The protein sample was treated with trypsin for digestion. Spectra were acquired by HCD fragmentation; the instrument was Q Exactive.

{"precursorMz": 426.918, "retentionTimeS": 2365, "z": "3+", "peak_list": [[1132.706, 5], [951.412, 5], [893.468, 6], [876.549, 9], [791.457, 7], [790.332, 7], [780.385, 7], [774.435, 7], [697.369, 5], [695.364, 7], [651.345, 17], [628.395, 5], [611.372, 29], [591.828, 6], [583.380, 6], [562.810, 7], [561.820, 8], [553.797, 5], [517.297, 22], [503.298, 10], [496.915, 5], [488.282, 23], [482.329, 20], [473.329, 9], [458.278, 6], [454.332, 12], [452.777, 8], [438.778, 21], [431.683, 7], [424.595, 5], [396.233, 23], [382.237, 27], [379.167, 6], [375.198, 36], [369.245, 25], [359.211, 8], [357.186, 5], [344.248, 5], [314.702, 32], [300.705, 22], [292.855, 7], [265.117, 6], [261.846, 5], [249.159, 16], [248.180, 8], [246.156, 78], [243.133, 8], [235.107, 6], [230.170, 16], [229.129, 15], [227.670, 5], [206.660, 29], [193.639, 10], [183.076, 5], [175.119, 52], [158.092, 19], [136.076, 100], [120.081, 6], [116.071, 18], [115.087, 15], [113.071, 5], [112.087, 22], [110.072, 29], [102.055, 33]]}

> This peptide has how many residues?
8 amino acid residues.

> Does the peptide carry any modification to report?
Yes, report a TMT 6/10/11-plex tag on the N-terminus.

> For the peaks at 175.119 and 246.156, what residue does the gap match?
The distance between the peaks is 71.037, which fits the residue mass of alanine (A), 71.037.

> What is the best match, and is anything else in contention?
(+229.16)-RIEYIEAR (prob. 99%)

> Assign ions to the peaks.
136.076: imm(Y)
246.156: y2+
175.119: y1+
375.198: y3+
102.055: imm(E)
314.702: b3++
611.372: b3-NH3+
396.233: b4++
488.282: y4+
112.087: imm(R-NH3)
517.297: b6++
482.329: b2-NH3+
158.092: y1-NH3+
651.345: y5+
230.170: tag ion
229.129: y2-NH3+
193.639: b1++
243.133: internal-IE
452.777: b5++
791.457: b4+
780.385: y6+
774.435: b4-NH3+
893.468: y7+
628.395: b3+
357.186: y3-H2O+

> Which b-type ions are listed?
b1, b3, b4, b5 and b6.

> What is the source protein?
Protein BRICK1 (BRK1, A0A5F9C4F5), residues 60 to 67.